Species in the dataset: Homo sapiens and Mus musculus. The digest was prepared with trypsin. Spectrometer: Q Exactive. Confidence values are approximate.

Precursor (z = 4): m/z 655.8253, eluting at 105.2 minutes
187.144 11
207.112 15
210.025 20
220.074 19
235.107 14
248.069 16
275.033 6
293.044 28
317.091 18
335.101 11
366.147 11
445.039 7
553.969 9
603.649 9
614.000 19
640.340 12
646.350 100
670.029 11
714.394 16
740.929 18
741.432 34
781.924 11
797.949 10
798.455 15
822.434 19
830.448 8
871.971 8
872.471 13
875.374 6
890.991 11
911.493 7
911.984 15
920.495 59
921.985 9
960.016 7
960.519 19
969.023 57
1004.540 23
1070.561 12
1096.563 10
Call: C[+57.0215]SSFMAPPVTDLGELRRRPGDMK
How sure: 0.90
Alternative assignments: none
Bond coverage: 8 of 22; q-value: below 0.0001; Species: Homo sapiens; Observed mass: 2619.272 Da; Stretches of unproven order: C1-S2, F4-M5, T10-D11, L12-K23
Fragment ions:
| m/z | ion |
|---|---|
| 646.35 | y17 3+ |
| 920.50 | y16 2+ |
| 969.02 | y17 2+ |
| 1004.54 | y18 2+ |
| 220.07 | a2 |
| 614.00 | y16 3+ |
| 822.43 | y14 2+ |
| 317.09 | b3-H2O |
| 248.07 | b2 |
| 714.39 | y12 2+ |
| 207.11 | int. SF-CO |
| 911.98 | y16-NH3 2+ |
| 235.11 | int. SF |
| 872.47 | y15 2+ isotope |
| 366.15 | int. SFM |
| 335.10 | b3 |
| 670.03 | y18 3+ |
| 871.97 | y15 2+ |
| 911.49 | y16-H2O 2+ |
| 960.02 | y17-H2O 2+ |